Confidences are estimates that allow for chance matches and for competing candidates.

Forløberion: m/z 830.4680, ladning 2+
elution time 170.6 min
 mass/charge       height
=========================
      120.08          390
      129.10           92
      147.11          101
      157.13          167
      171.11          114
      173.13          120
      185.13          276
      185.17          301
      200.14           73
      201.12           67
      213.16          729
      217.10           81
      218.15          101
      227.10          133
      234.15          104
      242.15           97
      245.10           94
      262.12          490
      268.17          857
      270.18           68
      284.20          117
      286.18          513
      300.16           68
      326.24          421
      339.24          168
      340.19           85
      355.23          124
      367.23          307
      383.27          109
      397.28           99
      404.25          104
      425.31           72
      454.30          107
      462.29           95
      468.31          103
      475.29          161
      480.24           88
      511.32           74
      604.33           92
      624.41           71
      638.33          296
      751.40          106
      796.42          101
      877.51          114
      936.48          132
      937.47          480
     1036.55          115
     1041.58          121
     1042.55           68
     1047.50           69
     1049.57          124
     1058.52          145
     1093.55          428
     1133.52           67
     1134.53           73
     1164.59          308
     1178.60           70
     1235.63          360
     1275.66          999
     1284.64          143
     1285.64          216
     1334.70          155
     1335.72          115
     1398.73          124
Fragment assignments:
b2: 213.16
y9: 937.47
y11: 1093.55
b3: 326.24
Imm-F: 120.08
y13: 1235.63
y12: 1164.59
a2: 185.17
y5: 475.29
y14: 1334.70
internal IVAA: 355.23
internal IVA: 284.20
y7: 751.40
y4: 404.25
y2: 234.15
y1: 147.11
internal VAA: 242.15
y6: 604.33
y1-H2O: 129.10
b4: 425.31
b7: 624.41
Rank 1: VLIVAAGVGEFEAGISK 0.99
Modifications: none; Mass error: -1.7 ppm; Matched intensity: 39%; Neutral mass: 1658.921 Da; Peptide ends: one end was not made by the enzyme; Residues whose order the peaks leave open: V1-L2, G9-E10, G14-I15

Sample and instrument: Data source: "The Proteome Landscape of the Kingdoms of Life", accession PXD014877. A survey of the proteomes of about 100 taxonomically diverse organisms from all kingdoms of life (bacteria, archaea, protists, fungi, plants, animals), measured with one standardized workflow using a microstructured chromatography column. Eukaryotic digests were split into 8 high-pH reversed-phase fractions, while prokaryotes were measured as single runs. The data are used to compare proteome composition across species and to train peptide property prediction. Recorded for this sample: organism: Gallus gallus; fraction: high-pH fraction 7. The peptides come from proteins digested with trypsin. Instrument: Q Exactive, HCD.